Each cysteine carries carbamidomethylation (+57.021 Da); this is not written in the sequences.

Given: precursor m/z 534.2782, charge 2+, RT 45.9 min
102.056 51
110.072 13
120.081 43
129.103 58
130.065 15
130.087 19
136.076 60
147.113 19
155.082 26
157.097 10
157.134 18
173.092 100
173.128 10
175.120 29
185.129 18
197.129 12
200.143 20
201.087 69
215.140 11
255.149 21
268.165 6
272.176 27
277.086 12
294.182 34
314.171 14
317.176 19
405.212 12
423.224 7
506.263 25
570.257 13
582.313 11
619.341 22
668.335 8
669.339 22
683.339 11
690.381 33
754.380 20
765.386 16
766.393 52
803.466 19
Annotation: y1 at 147.113, y2 at 294.182, y3 at 423.224, y4 at 570.257, y5 at 683.339, y6 at 754.380, b2 at 201.087, b3 at 314.171, y1-H2O at 129.103, y1-NH3 at 130.087, y3-H2O at 405.212, y4-CH4SO at 506.263, y5-CH4SO at 619.341, y6-CH4SO at 690.381, y7-CH4SO at 803.466, a2 at 173.092, immonium E at 102.056, immonium F at 120.081
Ranked matches:
1. AELALM(ox)EFK	almost certain, 99%
Mods: oxidation on M6 | Matched intensity: 57% | Bond coverage: 7 of 8 | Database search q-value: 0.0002 | Measured neutral mass: 1066.542 Da

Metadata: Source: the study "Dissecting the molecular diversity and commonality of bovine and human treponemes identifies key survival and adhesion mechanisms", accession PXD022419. The proteins had been digested by trypsin. MS used: Q Exactive.